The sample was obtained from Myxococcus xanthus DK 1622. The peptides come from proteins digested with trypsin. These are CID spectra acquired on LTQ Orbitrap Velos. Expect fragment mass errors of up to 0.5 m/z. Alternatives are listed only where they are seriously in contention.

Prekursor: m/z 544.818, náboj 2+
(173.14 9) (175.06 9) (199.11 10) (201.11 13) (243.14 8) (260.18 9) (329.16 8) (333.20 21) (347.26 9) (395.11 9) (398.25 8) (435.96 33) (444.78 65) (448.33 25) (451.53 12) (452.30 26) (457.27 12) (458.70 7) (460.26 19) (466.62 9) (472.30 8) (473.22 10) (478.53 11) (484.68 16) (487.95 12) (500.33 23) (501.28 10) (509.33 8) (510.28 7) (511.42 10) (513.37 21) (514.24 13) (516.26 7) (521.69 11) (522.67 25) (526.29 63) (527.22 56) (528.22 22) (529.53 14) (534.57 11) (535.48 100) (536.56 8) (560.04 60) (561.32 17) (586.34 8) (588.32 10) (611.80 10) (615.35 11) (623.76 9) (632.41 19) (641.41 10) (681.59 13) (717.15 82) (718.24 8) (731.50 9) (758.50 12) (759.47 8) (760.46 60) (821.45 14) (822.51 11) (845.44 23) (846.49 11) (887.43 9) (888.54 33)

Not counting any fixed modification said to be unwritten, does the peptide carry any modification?
No, nothing to report.

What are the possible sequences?
SLQGAAITTVK
Match confidence: secure, 99%

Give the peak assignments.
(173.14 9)[a2] (175.06 9)[?] (199.11 10)[?] (201.11 13)[b2] (243.14 8)[?] (260.18 9)[?] (329.16 8)[b3] (333.20 21)[?] (347.26 9)[y3] (395.11 9)[?] (398.25 8)[?] (435.96 33)[y9-H2O++] (444.78 65)[y9++] (448.33 25)[y4] (451.53 12)[?] (452.30 26)[?] (457.27 12)[b5] (458.70 7)[?] (460.26 19)[?] (466.62 9)[?] (472.30 8)[?] (473.22 10)[?] (478.53 11)[?] (484.68 16)[?] (487.95 12)[?] (500.33 23)[a6] (501.28 10)[?] (509.33 8)[?] (510.28 7)[?] (511.42 10)[?] (513.37 21)[?] (514.24 13)[?] (516.26 7)[?] (521.69 11)[?] (522.67 25)[?] (526.29 63)[?] (527.22 56)[?] (528.22 22)[?] (529.53 14)[?] (534.57 11)[?] (535.48 100)[p-H2O++] (536.56 8)[?] (560.04 60)[?] (561.32 17)[y5] (586.34 8)[?] (588.32 10)[?] (611.80 10)[?] (615.35 11)[y6-NH3] (623.76 9)[?] (632.41 19)[y6] (641.41 10)[b7] (681.59 13)[?] (717.15 82)[?] (718.24 8)[?] (731.50 9)[?] (758.50 12)[?] (759.47 8)[?] (760.46 60)[y8] (821.45 14)[?] (822.51 11)[?] (845.44 23)[?] (846.49 11)[?] (887.43 9)[?] (888.54 33)[y9]

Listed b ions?
b2, b3, b5 and b7.